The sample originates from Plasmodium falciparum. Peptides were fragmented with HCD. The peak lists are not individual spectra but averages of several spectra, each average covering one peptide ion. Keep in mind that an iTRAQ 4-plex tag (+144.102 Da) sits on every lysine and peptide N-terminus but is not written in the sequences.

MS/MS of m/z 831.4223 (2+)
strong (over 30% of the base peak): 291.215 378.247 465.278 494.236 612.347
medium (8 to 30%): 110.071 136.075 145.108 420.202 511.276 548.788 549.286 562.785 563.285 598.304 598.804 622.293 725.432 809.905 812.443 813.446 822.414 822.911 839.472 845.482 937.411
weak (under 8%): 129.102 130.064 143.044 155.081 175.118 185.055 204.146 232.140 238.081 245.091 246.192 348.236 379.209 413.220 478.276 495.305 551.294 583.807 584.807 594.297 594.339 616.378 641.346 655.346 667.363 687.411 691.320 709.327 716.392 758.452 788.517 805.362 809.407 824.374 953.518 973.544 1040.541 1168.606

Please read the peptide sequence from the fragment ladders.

The uncharged mass of the precursor at m/z 831.4223 (2+) is 1660.830 Da.

y series, read from the C-terminus, starting from water plus a proton (19.018):
y1 291.215: +272.197 = K(+144.10)
y2 378.247: +87.032 = S
y3 465.278: +87.031 = S
y4 612.347: +147.069 = F
y5 725.432: +113.085 = L/I
y6 839.472: +114.040 = N
y7 953.518: +114.046 = N
y8 1040.541: +87.023 = S
y9 1168.606: +128.065 = Q
MH+ - last y ion: 493.23 = a gap (could be W + Y, after taking off the terminal +144.10, in either order)

With a proton (1.007) as the starting point, the b ladder from the N-terminus reads:
b1 232.140: +231.133 = S with the terminal +144.10
b2 379.209: +147.069 = F
b3 494.236: +115.027 = D
b4 622.293: +128.057 = Q
b5 709.327: +87.034 = S
b7 937.411: +228.084 = a gap (could be M + P, or N + N, in either order)

The spectrum matches SFDQSNNIFSSK, whose calculated mass is 1660.830 Da. The steps do not tell L from I, so the letters chosen there are not shown by the ladders.

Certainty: high, 99%
Assigned peaks: y1 291.22, y2 378.25, y3 465.28, y4 612.35, y5 725.43, y6 839.47, y7 953.52, y8 1040.54, y9 1168.61, y9^2+ 584.81, b1 232.14, b2 379.21, b3 494.24, b4 622.29, b5 709.33, b7 937.41, y4-18 594.34, b5-18 691.32, b6-18 805.36, a1 204.15, a4 594.30, parent-18^2+ 822.41, parent-17^2+ 822.91, cleaved tag 145.11